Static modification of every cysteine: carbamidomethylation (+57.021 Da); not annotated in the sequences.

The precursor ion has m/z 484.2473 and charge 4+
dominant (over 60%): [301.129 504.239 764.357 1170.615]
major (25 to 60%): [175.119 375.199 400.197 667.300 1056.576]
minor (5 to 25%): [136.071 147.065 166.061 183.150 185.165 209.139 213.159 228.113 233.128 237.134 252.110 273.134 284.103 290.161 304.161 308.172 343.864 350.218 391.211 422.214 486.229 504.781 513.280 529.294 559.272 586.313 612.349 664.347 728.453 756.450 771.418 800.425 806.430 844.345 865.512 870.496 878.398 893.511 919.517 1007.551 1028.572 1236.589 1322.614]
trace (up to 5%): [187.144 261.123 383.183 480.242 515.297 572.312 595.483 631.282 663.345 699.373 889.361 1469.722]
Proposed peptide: YHVLVHGLHNPYEAER, probability 99%
Backbone bonds with an ion: 13 of 15; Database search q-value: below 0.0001; Precursor neutral mass: 1932.960 Da; Stretches of unproven order: Y1-H2, H6-G7
Fragment annotation:
| m/z | ion |
|---|---|
| 175.119 | y1 |
| 304.161 | y2 |
| 375.199 | y3 |
| 504.239 | y4 |
| 667.300 | y5 |
| 764.357 | y6 |
| 878.398 | y7 |
| 1322.614 | y11 |
| 301.129 | b2 |
| 400.197 | b3 |
| 513.280 | b4 |
| 612.349 | b5 |
| 806.430 | b7 |
| 919.517 | b8 |
| 1056.576 | b9 |
| 1170.615 | b10 |
| 486.229 | y4-H2O |
| 273.134 | a2 |
| 1028.572 | a9 |
| 185.165 | internal-VL-CO |
| 209.139 | internal-HV-CO |
| 213.159 | internal-VL |
| 233.128 | internal-PY-CO |
| 237.134 | internal-HV |
| 252.110 | internal-HN |
| 261.123 | internal-PY |
| 308.172 | internal-HGL |
| 350.218 | internal-HVL |
| 422.214 | internal-GLHN |

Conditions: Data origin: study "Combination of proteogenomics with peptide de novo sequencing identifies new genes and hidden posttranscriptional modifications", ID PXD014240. Sample organism: Sordaria macrospora. Experimental condition: strain: R19027 (wild type); genotype: wild type; genome: PRJNA391581; material: mycelium; time: 7 days; medium: BMM liquid medium; method: trypsin digestion, pH 8. The proteins underwent trypsin digestion.